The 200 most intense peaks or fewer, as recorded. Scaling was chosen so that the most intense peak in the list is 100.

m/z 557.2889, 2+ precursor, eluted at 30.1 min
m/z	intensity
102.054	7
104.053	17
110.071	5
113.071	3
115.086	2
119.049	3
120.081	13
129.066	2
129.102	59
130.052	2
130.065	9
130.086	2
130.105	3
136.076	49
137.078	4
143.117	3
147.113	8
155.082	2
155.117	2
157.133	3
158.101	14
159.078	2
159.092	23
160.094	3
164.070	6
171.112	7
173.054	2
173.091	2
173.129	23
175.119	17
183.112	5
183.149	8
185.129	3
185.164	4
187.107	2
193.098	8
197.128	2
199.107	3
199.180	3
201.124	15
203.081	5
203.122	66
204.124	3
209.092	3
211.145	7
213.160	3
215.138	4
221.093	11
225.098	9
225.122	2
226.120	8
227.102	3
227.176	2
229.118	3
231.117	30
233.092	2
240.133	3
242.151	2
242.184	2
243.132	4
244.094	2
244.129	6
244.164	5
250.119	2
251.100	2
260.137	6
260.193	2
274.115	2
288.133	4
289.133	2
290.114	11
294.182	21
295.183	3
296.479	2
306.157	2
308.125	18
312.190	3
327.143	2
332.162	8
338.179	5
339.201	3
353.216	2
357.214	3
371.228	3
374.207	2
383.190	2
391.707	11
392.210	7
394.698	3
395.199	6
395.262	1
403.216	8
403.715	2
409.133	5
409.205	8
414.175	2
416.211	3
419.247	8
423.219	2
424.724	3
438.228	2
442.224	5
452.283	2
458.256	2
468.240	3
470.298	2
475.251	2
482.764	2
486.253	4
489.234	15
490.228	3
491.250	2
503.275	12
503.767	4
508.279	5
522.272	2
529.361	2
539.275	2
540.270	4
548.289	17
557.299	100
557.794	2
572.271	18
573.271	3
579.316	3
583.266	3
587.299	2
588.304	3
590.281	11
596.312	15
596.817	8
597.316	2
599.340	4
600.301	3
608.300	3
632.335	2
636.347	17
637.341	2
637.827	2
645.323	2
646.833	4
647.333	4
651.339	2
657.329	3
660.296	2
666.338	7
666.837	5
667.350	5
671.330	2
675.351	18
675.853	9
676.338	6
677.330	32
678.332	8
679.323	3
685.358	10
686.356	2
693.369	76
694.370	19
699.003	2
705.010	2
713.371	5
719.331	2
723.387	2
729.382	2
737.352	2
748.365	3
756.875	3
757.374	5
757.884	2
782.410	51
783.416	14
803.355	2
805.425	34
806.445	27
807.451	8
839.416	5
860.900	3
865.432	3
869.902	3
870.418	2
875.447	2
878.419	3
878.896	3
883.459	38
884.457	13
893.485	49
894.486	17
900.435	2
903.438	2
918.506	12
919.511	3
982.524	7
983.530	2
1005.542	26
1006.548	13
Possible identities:
1. MVTPIYDFK | 0.99
Mods: none; Precursor mass error: +5.1 ppm; Bonds covered: 8 of 8; Observed mass: 1112.563 Da
Fragment matches: [(147.113, "y1 +K"), (294.182, "y2 +F"), (409.205, "y3 +D"), (572.271, "y4 +Y"), (685.358, "y5 +I"), (782.410, "y6 +P"), (391.707, "y6++"), (883.459, "y7 +T"), (982.524, "y8 +V"), (231.117, "b2 +MV"), (332.162, "b3 +T"), (129.102, "y1-H2O"), (130.086, "y1-NH3"), (667.350, "y5-H2O"), (383.190, "y6-NH3++"), (482.764, "y8-H2O++"), (203.122, "a2"), (548.289, "prec-H2O++"), (312.190, "internal-TPI"), (374.207, "internal-PIY"), (475.251, "internal-TPIY"), (489.234, "internal-PIYD"), (104.053, "imm. M"), (120.081, "imm. F"), (136.076, "imm. Y"), (137.078, "imm. Y isotope"), (204.124, "a2 isotope"), (295.183, "y2 isotope"), (392.210, "y6++ isotope"), (573.271, "y4 isotope"), (686.356, "y5 isotope"), (783.416, "y6 isotope"), (884.457, "y7 isotope"), (983.530, "y8 isotope")]

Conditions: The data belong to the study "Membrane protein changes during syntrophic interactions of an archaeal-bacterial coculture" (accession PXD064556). Species listed for the study: Nitratidesulfovibrio vulgaris str. Hildenborough and Methanococcus maripaludis S2. Sample conditions: treatment: monoculture; material: whole cells; medium: CCMA medium, anaerobic, 37 °C; time: stationary phase. Digestion of the proteins employed trypsin. Fragmentation by HCD; spectra measured on Orbitrap Exploris 480.